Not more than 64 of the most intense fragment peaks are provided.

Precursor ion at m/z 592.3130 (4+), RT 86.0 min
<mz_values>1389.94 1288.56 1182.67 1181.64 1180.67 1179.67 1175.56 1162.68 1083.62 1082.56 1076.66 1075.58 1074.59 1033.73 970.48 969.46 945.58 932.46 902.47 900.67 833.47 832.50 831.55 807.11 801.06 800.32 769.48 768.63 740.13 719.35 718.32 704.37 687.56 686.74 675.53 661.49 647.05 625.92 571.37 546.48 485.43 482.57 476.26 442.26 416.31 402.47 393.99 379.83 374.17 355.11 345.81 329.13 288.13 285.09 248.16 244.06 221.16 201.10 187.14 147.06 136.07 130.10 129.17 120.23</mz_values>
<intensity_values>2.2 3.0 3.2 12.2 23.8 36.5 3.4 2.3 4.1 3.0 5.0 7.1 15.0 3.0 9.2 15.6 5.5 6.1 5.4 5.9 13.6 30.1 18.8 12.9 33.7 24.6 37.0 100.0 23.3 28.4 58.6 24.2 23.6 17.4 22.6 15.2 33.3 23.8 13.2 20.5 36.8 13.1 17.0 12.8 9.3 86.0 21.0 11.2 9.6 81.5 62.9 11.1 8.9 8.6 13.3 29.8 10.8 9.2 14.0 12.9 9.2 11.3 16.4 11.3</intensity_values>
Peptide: GDLREFLGGEIPLHQLDDLTK, near certain, 99%
Matched intensity: 48%
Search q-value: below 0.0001
From protein: Unconventional myosin-XIX (Myo19, Q5SV80)
Position in protein: 22-42
Precursor neutral mass: 2365.223 Da
Order not shown by the fragments: G1-R4, L16-D17, D18-L19
Assignments: y1 = 147.06, y2 = 248.16, y4 = 476.26, y6 = 704.37, y7 = 832.50, y8 = 969.46, y8^2 = 485.43, y9 = 1082.56, y10 = 1179.67, y10^3 = 393.99, y11^2 = 647.05, y13^2 = 740.13, y14^2 = 768.63, b4 = 442.26, b5 = 571.37, b6 = 718.32, b7 = 831.55, b7^2 = 416.31, b9 = 945.58, b10 = 1074.59, y1-18 = 129.17, y10-17 = 1162.68, Imm-F = 120.23, b6 iso1 = 719.35, y7 iso1 = 833.47, y8 iso1 = 970.48, b10 iso1 = 1075.58, y10 iso1 = 1180.67

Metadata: The biological material was derived from Mus musculus. The proteins were cleaved with trypsin. Data were collected with HCD fragmentation on Orbitrap Fusion. MS2 resolution: low (0.5 m/z tolerance).